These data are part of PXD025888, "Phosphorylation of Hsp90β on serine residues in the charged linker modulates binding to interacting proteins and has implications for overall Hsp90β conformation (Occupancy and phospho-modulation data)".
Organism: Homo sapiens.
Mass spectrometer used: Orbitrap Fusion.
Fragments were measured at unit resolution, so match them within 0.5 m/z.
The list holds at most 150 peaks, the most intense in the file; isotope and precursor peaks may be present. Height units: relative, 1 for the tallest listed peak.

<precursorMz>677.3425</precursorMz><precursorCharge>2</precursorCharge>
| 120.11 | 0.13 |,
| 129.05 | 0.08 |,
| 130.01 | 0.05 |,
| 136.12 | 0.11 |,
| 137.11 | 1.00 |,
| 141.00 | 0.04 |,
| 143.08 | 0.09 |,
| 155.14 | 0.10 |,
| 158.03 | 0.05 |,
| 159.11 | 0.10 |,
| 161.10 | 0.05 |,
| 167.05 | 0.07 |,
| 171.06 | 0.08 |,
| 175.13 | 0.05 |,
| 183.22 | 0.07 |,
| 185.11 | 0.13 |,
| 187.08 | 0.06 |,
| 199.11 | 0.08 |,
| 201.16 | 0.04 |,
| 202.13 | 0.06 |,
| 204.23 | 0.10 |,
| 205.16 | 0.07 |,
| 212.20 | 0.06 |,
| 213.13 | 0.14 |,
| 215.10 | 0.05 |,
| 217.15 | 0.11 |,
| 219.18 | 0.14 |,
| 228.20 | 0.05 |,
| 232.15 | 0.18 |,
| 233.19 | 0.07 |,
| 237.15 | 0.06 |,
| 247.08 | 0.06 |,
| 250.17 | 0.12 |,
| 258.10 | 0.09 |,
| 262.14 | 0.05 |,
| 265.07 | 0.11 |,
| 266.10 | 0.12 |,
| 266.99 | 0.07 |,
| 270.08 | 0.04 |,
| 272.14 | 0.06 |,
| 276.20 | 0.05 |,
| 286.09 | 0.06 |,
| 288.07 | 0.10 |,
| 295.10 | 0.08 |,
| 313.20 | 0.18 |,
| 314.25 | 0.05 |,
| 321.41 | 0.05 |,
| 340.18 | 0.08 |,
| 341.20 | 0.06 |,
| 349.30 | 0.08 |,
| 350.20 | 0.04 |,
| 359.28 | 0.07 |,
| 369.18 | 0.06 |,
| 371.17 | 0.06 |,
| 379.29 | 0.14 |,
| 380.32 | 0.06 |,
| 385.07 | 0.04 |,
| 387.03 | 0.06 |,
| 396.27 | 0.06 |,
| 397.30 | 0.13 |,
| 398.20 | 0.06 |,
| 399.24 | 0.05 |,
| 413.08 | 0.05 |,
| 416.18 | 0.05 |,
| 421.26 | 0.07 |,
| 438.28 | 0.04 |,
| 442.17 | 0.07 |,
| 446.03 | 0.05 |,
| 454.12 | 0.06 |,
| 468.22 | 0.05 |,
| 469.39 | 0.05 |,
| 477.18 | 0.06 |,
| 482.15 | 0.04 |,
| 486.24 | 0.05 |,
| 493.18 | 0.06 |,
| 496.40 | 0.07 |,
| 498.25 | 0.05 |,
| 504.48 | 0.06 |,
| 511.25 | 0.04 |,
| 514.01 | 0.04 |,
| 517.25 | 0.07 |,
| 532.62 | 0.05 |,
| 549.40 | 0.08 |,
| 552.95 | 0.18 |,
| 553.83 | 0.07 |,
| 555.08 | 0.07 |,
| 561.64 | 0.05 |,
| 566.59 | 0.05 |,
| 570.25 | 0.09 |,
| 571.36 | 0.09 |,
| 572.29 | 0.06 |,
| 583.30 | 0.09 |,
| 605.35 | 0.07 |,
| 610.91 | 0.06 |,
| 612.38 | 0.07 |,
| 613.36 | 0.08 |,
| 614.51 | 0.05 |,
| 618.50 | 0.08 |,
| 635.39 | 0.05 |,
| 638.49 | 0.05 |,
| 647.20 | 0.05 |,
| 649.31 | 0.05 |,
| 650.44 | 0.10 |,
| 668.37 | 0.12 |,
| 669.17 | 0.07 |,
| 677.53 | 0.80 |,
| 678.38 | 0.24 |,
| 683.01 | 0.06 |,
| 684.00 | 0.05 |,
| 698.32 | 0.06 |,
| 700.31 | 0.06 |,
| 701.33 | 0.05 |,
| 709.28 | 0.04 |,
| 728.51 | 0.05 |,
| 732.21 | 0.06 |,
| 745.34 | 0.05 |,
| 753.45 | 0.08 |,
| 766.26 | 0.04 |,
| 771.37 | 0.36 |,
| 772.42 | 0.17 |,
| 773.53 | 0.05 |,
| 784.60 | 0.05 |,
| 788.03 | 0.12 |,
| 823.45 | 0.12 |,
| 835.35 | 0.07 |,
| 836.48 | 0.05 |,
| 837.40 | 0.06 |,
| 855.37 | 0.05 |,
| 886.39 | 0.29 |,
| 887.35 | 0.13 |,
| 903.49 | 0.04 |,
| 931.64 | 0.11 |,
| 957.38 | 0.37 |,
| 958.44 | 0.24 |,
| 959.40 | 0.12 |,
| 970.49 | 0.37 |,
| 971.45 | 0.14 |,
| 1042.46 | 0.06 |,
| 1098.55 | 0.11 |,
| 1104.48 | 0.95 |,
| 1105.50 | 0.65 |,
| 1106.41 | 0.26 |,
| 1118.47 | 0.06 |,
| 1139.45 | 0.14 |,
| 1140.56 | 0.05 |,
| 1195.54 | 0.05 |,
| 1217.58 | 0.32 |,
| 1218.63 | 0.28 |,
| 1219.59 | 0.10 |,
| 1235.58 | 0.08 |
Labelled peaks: y1 +R[+10.0083] 185.11, y2 +Q 313.20, y3 +E 442.17, y4 +E 571.36, y5 +E 700.31, y6 +A 771.37, y7 +D 886.39, y8 +A 957.38, y9 +F 1104.48, y9++ 552.95, y10 +L 1217.58, b2 +K[+8.0142]L 250.17, b3 +F 397.30, b4 +A 468.22, b5 +D 583.30, y2-H2O 295.10, b2-H2O 232.15, b3-H2O 379.29, parent-H2O++ 668.37, immonium F 120.11, y6 13C 772.42, y7 13C 887.35, y8 13C 958.44, y9 13C 1105.50, y10 13C 1218.63
Top candidate: K[+8.0142]LFADAEEEQR[+10.0083] (99%)
Mods: a heavy SILAC label on K1 and a heavy SILAC label on R11; Elemental formula: C45[13C]12H90N10[15N]6O21; Monoisotopic mass: 1352.6691 Da; Backbone bonds with an ion: 10 of 10; Neutral mass: 1352.670 Da; Order taken from the database: none